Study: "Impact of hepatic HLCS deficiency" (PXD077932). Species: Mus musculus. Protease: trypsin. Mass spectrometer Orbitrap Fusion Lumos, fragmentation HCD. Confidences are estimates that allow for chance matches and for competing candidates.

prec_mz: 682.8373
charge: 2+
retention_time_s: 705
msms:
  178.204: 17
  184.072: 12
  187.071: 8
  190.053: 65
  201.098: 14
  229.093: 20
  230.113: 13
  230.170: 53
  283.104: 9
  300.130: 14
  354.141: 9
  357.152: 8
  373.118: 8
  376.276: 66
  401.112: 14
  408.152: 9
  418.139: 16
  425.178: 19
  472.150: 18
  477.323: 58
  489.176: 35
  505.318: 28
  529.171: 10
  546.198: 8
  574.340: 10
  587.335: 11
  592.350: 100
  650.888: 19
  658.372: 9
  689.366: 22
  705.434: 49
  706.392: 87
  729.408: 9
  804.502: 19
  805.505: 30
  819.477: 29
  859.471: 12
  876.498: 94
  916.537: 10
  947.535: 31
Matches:
  (+42.01)-M(+15.99)NNAGLNSEK(+229.16) (very strong, 99%)
PTMs: acetylation on the N-terminus, oxidation on M1 and a TMT 6/10/11-plex tag on K10
Calculated monoisotopic mass: 1363.6605 Da
Explained intensity: 73%
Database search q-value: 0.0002
Source protein: Bleomycin hydrolase (Blmh, Q8R016)
Taxon: Mus musculus
Observed mass: 1363.660 Da
Residues whose order the peaks leave open: none
Marked peaks: 190.053 b1, 201.098 internal NN-CO, 229.093 internal NN, 230.170 tag ion, 300.130 internal NNA, 354.141 b3-CH4SO, 357.152 internal NNAG, 376.276 y1, 401.112 b3-NH3, 418.139 b3, 425.178 b4-CH4SO, 472.150 b4-NH3, 489.176 b4, 505.318 y2, 529.171 b5-NH3, 546.198 b5, 574.340 y3-H2O, 592.350 y3, 689.366 y4-NH3, 706.392 y4, 819.477 y5, 859.471 y6-NH3, 876.498 y6, 947.535 y7